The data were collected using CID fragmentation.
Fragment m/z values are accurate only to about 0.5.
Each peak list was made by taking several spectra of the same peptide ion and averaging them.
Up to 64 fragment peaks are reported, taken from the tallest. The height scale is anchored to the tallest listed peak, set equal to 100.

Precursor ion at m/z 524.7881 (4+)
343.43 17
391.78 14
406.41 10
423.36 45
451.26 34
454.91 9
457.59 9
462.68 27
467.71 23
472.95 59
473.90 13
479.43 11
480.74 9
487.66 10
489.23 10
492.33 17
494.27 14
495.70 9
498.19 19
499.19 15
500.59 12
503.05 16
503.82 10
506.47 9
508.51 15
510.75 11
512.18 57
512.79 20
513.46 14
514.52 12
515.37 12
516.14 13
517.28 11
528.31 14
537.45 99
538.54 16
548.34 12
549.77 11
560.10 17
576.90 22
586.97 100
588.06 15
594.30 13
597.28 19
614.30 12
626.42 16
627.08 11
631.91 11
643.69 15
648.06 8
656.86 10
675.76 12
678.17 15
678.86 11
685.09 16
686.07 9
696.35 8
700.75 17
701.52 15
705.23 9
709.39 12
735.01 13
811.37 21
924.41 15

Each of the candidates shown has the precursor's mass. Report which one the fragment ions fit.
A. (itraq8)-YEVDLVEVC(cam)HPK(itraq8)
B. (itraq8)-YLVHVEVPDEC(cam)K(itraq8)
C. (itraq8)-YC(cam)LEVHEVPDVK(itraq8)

The answer is A, (itraq8)-YEVDLVEVC(cam)HPK(itraq8).

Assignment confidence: 99%
Peaks accounted for:
423.36: y4++
451.26: y1+
472.95: y5++
512.18: b6++
537.45: y6++
548.34: y2+
576.90: b7++
586.97: y7++
597.28: b2+
626.42: b8++
696.35: b3+
811.37: b4+
924.41: b5+